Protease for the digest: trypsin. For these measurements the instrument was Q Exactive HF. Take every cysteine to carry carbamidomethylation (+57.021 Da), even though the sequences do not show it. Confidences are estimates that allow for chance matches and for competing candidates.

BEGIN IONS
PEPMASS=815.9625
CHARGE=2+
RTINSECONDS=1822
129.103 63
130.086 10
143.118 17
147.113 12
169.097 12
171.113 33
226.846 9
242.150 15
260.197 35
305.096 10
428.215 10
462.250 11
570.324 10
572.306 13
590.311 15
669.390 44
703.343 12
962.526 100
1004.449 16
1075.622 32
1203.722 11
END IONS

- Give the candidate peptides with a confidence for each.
  VAAGEKLPFKQSDIK
Probability: 99%

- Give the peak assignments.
  147.113  y1
260.197  y2
462.250  y4
590.311  y5
962.526  y8
1075.622  y9
1203.722  y10
171.113  b2
242.150  b3
428.215  b5
669.390  b7
129.103  y1-H2O
130.086  y1-NH3
572.306  y5-H2O
143.118  a2
703.343  internal-PFKQSD

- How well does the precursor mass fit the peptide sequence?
  That is an error of +0.9 ppm, since the calculated m/z is 815.9618.